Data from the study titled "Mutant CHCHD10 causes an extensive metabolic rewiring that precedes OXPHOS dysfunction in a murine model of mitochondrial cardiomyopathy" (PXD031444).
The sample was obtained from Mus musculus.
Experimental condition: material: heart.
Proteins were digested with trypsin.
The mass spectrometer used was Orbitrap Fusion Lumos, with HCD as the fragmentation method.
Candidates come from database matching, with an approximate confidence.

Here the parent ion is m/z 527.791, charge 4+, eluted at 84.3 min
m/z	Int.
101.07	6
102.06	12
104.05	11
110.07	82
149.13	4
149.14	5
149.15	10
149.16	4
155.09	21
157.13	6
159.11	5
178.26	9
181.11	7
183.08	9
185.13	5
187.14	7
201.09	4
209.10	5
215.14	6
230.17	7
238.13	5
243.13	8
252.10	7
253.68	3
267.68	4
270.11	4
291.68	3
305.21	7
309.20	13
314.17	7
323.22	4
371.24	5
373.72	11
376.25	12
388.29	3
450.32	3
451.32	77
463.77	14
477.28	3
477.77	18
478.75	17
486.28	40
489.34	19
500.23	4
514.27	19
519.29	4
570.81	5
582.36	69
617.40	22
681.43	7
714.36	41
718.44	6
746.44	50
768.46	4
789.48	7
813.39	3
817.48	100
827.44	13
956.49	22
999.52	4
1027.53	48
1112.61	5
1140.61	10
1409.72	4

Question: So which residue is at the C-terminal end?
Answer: The residue is lysine (K).

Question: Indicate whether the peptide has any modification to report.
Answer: Yes. Modification list: a TMTpro tag on K16.

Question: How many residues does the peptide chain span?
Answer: The peptide is 16 residues long.

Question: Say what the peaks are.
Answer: y1 (451.32) | y2 (582.36) | y2++ (291.68) | y3 (681.43) | y4 (768.46) | b2 (215.14) | b3 (371.24) | b6 (714.36) | b7 (827.44) | b8 (956.49) | b8++ (478.75) | b9 (1027.53) | b9++ (514.27) | b10 (1140.61) | b10++ (570.81) | b13-H2O (1409.72) | a2 (187.14) | a9 (999.52) | a10 (1112.61) | int. IEA (314.17) | int. RPMD (500.23) | imm. E (102.06) | imm. M (104.05) | whole tag (305.21)

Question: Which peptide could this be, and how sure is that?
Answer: TIRPMDIEAIEASVMK(tmtpro)
Assignment confidence: confident, 99%